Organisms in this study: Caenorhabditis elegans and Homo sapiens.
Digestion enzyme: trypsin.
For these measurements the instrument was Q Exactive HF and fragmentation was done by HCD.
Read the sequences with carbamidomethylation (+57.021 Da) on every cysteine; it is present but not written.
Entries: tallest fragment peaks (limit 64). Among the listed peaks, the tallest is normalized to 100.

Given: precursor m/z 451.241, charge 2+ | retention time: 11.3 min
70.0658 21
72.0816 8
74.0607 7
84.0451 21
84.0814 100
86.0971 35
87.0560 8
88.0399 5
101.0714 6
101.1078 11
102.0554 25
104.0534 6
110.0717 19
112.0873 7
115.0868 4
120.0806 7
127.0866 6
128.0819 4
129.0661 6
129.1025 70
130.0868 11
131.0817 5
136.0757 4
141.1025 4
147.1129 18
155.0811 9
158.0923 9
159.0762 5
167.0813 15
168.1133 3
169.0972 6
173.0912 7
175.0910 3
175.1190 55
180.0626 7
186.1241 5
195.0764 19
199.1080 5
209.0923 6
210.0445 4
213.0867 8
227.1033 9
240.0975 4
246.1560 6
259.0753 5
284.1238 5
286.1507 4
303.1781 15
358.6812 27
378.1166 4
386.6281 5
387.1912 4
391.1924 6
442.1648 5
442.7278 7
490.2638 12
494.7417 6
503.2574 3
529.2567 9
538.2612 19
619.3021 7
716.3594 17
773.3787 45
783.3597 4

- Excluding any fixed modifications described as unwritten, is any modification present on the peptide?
  Nope.

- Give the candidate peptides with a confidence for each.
  1) KGPEVTDR	firm

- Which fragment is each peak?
  y1 +R 175.12 | y3 +TD 391.19 | y4 +V 490.26 | y5 +E 619.30 | y6 +P 716.36 | y6(2+) 358.68 | y7 +G 773.38 | y7(2+) 387.19 | b2 +KG 186.12 | y1-NH3 158.09 | b2-H2O 168.11 | b2-NH3 169.10 | a1 101.11 | prec-NH3(2+) 442.73 | int. GPE 284.12 | imm P 70.07 | imm V 72.08 | imm T 74.06 | imm E-H2O 84.05 | imm K-NH3 84.08 | imm D 88.04 | imm E 102.06 | imm R-NH3 112.09

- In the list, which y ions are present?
  y1, y3, y4, y5, y6 and y7.

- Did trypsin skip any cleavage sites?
  The count is 1, after K1.

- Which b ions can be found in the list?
  b2.